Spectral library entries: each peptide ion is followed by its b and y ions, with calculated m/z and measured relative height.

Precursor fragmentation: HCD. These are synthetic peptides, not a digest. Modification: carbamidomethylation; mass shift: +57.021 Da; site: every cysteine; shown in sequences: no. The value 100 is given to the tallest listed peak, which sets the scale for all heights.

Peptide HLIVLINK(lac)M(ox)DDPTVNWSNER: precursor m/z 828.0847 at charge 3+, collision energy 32
175.119	100	y(1)
251.150	41	b(2)
304.162	13	y(2)
364.234	23	b(3)
452.717	15	y(7)++
463.303	8	b(4)
502.319	40	b(8)++
505.237	27	y(4)
551.767	6	y(9)++
575.836	6	b(9)++
576.387	34	b(5)
609.281	28	y(10)++
633.350	9	b(10)++
689.471	20	b(6)
691.316	36	y(5)
739.390	4	b(12)++
740.312	7	y(12)++
803.514	11	b(7)
805.359	63	y(6)
840.370	1	y(13)++
904.427	16	y(7)
989.509	5	b(16)++
1003.630	17	b(8)
1102.528	89	y(9)
1154.568	5	b(19)++
1265.692	5	b(10)
1380.719	6	b(11)
1679.733	6	y(13)

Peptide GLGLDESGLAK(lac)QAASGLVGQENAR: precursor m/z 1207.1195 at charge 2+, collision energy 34
171.113	20	b(2)
175.119	60	y(1)
228.134	28	b(3)
341.218	8	b(4)
360.199	42	y(3)
489.242	13	y(4)
617.300	9	y(5)
674.322	100	y(6)
773.390	39	y(7)
842.425	12	b(9)
886.474	8	y(8)
943.496	47	y(9)
1030.528	76	y(10)
1101.565	68	y(11)
1172.602	79	y(12)
1300.660	57	y(13)
1500.776	53	y(14)
1571.814	33	y(15)
1741.919	10	y(17)

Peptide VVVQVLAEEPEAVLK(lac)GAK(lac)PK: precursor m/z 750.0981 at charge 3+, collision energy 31
147.113	19	y(1)
199.144	14	b(2)
244.166	97	y(2)
298.213	4	b(3)
386.732	5	y(6)++
426.271	35	b(4)
443.274	24	y(7)++
444.282	78	y(3)
525.340	21	b(5)
572.340	100	y(5)
638.424	20	b(6)
641.374	36	y(11)++
709.461	19	b(7)
772.456	74	y(6)
838.503	23	b(8)
885.540	33	y(7)
967.546	28	b(9)
984.609	5	y(8)
1055.646	19	y(9)
1264.678	7	b(12)
1281.741	12	y(11)
1363.747	1	b(13)